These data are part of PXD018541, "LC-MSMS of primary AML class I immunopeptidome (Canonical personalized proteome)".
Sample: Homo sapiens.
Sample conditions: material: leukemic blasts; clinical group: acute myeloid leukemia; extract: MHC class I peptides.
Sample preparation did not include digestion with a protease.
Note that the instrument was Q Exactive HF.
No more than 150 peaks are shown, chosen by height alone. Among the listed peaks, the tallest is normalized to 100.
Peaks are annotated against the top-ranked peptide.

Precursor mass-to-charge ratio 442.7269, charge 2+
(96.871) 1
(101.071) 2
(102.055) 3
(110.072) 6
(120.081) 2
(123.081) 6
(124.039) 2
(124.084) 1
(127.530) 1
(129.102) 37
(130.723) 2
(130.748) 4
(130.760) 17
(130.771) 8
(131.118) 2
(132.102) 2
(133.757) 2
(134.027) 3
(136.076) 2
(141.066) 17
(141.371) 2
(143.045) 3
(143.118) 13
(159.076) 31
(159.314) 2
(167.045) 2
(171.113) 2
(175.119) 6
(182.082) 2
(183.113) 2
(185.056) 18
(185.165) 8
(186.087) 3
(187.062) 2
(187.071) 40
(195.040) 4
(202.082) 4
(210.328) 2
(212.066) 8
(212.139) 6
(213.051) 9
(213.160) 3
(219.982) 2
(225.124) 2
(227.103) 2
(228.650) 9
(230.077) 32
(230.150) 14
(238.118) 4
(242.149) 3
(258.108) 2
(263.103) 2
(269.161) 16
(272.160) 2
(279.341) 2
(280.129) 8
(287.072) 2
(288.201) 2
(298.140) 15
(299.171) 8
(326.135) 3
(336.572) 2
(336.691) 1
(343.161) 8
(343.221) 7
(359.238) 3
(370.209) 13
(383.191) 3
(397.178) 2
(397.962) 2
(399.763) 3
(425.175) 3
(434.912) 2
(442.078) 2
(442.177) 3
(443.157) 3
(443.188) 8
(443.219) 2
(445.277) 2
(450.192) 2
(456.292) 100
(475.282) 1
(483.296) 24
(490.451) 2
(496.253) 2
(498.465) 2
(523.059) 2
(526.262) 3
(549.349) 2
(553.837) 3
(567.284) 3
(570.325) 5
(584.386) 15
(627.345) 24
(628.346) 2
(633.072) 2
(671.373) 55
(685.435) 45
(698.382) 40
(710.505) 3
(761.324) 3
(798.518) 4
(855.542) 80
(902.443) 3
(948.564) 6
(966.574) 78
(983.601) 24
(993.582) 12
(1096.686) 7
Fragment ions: 102.055 = imm. E; 110.072 = imm. H; 132.102 = y1; 159.076 = a2; 187.071 = b2; 242.149 = y4++; 258.108 = b3; 269.161 = y2; 370.209 = y3; 483.296 = y4; 570.325 = y5; 627.345 = y6; 628.346 = y6 13C; 698.382 = y7
Candidate peptides:
1. GEAGSITHL, probability 99%
Elemental formula: C37H61N11O14
Theoretical neutral mass: 883.4399 Da
Precursor error: -0.8 ppm
Cleavages seen: 7 of 8
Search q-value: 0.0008
Taxon: Homo sapiens
Stretches of unproven order: G1-E2